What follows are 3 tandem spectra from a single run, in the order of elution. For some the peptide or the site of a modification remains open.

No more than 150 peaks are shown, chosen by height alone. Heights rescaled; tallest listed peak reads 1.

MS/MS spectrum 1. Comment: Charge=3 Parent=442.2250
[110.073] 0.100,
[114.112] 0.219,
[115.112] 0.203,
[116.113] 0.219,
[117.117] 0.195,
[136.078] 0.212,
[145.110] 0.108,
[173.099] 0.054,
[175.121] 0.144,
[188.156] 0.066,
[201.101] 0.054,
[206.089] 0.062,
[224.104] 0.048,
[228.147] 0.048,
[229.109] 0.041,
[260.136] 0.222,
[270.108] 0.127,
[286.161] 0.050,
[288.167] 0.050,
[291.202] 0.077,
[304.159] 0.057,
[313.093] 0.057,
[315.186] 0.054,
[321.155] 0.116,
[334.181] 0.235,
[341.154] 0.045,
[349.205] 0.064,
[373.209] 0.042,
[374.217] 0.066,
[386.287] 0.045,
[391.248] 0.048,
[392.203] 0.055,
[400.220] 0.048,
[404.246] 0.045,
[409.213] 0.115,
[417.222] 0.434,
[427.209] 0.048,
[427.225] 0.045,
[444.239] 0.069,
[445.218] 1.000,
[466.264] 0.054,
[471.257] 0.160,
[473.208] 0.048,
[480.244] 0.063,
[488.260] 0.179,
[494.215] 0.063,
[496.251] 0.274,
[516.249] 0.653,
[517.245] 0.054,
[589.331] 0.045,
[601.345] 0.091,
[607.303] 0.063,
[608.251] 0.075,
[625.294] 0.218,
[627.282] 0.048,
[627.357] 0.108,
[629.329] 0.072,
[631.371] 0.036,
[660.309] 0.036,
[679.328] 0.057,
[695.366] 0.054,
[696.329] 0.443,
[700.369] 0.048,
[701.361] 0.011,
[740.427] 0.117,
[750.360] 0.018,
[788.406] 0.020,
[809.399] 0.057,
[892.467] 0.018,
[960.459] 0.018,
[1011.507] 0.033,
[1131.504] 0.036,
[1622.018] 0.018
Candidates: {"[iTRAQ4plex]-DGQALAESAYR": "very strong"}
Molecular formula: C53[13C]3H89N16[15N]O20 | Precursor error: -0.7 ppm | Protein: Aminopeptidase N (DN052_00110, A0A2W1K3T0)
Peak identities:
mz,ion
114.112,tag reporter
115.112,tag reporter
116.113,tag reporter
117.117,tag reporter
136.078,imm. Y
145.110,whole tag
175.121,y1
260.136,b1
321.155,y2-NH3
409.213,y3
417.222,a3
427.209,b3-H2O
445.218,b3
488.260,a4
496.251,y4
516.249,b4
601.345,a5
625.294,y5
629.329,b5
696.329,y6
700.369,b6
809.399,y7

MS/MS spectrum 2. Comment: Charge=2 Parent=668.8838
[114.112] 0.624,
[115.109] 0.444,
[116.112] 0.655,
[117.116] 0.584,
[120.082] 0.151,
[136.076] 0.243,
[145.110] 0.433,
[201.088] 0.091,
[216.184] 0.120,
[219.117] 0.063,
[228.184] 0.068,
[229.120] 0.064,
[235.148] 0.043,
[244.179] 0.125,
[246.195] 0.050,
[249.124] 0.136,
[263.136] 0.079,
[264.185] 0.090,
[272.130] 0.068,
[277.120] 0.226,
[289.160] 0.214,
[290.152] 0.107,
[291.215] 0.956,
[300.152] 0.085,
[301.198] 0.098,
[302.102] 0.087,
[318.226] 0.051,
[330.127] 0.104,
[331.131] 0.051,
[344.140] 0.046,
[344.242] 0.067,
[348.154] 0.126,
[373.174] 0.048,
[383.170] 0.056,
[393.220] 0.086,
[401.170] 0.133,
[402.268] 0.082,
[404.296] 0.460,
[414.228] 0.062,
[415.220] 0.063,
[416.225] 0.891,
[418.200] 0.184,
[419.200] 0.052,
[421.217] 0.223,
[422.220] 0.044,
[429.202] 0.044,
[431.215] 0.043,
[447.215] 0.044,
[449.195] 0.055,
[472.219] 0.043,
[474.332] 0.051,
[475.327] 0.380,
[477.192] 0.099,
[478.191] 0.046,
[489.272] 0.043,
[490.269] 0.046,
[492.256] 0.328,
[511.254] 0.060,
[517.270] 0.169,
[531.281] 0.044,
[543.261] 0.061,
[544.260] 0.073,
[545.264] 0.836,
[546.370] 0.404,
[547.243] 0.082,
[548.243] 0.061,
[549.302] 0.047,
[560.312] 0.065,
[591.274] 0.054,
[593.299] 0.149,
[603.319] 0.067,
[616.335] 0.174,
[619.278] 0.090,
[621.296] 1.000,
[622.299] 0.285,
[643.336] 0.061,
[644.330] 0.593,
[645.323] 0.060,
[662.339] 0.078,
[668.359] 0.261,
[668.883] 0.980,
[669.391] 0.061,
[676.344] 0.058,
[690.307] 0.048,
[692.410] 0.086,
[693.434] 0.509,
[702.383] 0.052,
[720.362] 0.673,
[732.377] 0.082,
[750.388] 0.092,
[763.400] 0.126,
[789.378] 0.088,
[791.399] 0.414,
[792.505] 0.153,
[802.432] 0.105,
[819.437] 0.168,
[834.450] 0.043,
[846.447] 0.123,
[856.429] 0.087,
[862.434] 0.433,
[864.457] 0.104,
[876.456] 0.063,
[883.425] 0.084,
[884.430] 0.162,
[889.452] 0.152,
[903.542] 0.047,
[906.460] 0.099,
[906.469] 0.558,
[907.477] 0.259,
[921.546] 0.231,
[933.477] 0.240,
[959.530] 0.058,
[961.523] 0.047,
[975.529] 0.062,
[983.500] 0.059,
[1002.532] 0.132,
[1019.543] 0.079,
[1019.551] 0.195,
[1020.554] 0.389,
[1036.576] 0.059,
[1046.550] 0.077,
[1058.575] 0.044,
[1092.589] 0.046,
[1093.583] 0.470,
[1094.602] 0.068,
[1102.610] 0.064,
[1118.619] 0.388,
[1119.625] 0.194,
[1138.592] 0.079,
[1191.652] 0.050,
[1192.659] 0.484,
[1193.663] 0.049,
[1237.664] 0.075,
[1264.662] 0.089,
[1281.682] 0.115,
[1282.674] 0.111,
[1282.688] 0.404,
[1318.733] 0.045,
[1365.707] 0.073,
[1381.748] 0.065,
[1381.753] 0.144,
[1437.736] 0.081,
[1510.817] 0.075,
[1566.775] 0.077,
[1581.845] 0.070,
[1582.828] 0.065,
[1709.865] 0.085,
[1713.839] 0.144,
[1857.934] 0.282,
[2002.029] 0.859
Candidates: {"[iTRAQ4plex]-VGDEVFAAIK[iTRAQ4plex]": "very strong"}
Molecular formula: C56[13C]6H101N13[15N]2O17 | Precursor error: -8.3 ppm | Protein: Transporter (DN052_00690, A0A2W1K564)
Peak identities:
mz,ion
114.112,tag reporter
115.109,tag reporter
116.112,tag reporter
117.116,tag reporter
120.082,imm. F
216.184,a1
244.179,b1
291.215,y1
301.198,b2
344.140,int DEV
404.296,y2
416.225,b3
475.327,y3
517.270,a4
545.264,b4
546.370,y4
616.335,a5
644.330,b5
668.883,p 2+
669.391,p 2+ isotope
693.434,y5
763.400,a6
791.399,b6
792.505,y6
862.434,b7
903.542,y7-H2O
921.546,y7
933.477,b8
1019.551,y8-NH3
1036.576,y8
1046.550,b9
1093.583,y9
Likely also present: [iTRAQ4plex]-FEAEVYVLSK[iTRAQ4plex]EEGGR [z=3] - y3 289.160, y4 418.200, b2 421.217, b3 492.256, y5 547.243, b4 621.296, b5 720.362, y6 819.437, b6 883.425, y7 906.469, y9 1118.619, y10 1281.682, y14 1709.865

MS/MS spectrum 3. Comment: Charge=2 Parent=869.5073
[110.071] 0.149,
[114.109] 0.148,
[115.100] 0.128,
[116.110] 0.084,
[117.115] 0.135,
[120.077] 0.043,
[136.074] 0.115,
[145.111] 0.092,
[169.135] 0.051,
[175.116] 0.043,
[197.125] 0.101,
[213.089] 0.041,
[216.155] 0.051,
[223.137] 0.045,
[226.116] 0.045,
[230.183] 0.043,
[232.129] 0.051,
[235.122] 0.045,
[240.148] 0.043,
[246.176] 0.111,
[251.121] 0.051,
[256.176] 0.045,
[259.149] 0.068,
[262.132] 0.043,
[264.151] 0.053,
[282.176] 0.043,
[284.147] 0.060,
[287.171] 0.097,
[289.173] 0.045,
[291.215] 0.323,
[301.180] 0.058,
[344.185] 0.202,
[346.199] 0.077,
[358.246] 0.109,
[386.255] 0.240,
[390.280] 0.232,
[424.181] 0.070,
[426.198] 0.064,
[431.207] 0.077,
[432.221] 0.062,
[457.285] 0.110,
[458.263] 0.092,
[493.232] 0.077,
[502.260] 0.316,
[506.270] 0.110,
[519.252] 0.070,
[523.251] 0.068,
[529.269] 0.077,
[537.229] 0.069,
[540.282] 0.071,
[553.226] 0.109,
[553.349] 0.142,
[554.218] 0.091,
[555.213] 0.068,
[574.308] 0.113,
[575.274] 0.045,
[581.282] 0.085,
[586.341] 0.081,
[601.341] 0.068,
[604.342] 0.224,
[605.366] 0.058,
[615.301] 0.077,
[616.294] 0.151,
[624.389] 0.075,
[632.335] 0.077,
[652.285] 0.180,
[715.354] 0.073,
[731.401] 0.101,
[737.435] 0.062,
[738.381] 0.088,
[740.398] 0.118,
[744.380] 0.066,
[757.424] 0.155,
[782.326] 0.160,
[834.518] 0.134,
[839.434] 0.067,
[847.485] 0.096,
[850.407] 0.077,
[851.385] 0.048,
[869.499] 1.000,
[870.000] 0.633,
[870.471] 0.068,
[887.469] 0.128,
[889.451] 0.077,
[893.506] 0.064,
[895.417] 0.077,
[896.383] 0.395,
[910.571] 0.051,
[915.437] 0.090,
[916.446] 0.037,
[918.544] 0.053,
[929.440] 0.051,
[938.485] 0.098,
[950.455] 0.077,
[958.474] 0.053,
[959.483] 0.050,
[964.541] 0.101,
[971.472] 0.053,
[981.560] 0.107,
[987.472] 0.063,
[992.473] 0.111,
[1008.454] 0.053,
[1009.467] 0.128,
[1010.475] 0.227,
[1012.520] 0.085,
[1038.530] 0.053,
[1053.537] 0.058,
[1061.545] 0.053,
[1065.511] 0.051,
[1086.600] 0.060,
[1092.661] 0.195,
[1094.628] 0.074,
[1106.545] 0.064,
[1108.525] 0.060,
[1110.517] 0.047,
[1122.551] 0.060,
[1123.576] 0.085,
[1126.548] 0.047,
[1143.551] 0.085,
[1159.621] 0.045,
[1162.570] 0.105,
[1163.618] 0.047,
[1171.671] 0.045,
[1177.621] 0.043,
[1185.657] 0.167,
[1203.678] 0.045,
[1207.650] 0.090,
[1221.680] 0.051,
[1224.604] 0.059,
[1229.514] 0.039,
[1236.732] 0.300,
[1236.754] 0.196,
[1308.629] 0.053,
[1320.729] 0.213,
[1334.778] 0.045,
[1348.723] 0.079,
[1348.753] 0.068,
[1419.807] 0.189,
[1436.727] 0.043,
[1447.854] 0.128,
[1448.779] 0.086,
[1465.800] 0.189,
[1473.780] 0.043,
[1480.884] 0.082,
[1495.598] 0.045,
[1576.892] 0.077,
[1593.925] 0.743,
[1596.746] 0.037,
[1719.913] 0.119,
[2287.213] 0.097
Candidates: {"[iTRAQ4plex]-LEDVRFPLAYVK[iTRAQ4plex]": "weak", "[iTRAQ4plex]-LEDVRFPIAYVK[iTRAQ4plex]": "weak"}
Peak identities, assuming the first:
mz,ion
114.109,tag reporter
116.110,tag reporter
117.115,tag reporter
136.074,imm. Y
145.111,whole tag
291.215,y1
390.280,y2
502.260,b3
553.349,y3
601.341,b4
624.389,y4
740.398,b5-NH3
757.424,b5
834.518,y6
887.469,b6-NH3
964.541,y7-NH3
1185.657,b9
1236.754,y9
1320.729,a10
1334.778,y10-NH3
1348.723,b10

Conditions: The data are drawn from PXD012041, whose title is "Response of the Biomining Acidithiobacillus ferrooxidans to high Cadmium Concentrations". Species of origin: Acidithiobacillus ferrooxidans ATCC 53993. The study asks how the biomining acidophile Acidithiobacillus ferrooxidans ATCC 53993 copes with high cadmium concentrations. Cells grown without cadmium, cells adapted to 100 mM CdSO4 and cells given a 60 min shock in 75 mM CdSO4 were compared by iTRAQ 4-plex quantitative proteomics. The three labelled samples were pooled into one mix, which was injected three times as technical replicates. Recorded for this sample: strain: ATCC 53993; material: cells; itraq mix: control (114), adapted to 100 mM CdSO4 (115), 60 min shock in 75 mM CdSO4 (116). The enzyme used for digestion was trypsin. Mass spectrometer: TripleTOF 5600.